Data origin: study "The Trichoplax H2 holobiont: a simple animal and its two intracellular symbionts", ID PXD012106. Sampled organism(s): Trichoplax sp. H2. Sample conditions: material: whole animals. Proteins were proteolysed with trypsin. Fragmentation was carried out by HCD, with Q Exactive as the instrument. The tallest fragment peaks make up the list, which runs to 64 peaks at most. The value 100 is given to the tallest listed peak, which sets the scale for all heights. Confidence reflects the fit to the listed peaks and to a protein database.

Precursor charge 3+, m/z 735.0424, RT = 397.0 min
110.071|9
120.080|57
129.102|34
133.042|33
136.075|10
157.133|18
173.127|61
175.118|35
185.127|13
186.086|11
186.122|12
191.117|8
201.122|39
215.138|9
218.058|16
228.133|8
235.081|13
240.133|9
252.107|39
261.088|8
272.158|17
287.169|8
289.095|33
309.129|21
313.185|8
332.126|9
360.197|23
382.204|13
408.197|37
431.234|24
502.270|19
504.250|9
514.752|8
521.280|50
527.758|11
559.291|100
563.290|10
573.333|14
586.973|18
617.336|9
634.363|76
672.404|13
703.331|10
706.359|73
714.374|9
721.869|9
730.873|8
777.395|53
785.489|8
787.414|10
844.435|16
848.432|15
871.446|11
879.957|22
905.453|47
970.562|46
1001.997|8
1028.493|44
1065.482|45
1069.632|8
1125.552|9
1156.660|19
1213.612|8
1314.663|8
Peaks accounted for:
175.118: y1 +R
703.331: y6
1028.493: y9 +PID
514.752: y9^2
1213.612: y11 +GK
1314.663: y12 +T
714.374: y13^2 +L
1001.997: y18^2
201.122: b2 +SL
272.158: b3 +A
871.446: b8-H2O
777.395: b15-H2O^2
173.127: a2
287.169: int(TGK)
332.126: int(AME)
Best candidate: SLAMEMILTGKPIDAQEAER
Match confidence: 90%
Mods: none
Calculated monoisotopic mass: 2202.1024 Da
Mass error: +1.3 ppm
Bonds covered: 8 of 19
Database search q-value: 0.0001
Neutral mass: 2202.105 Da
Probably co-isolated: NHGVILPDANKEATLNALC(cam)GAAFGAAGQR/4 at m/z 734.88, with b2 252.107, b3 309.129, y3 360.197, b4 408.197, y4 431.234, y5 502.270, b5 521.280, y6 559.291, b6 634.363, y7 706.359, y9 848.432, y10 905.453, y11 1065.482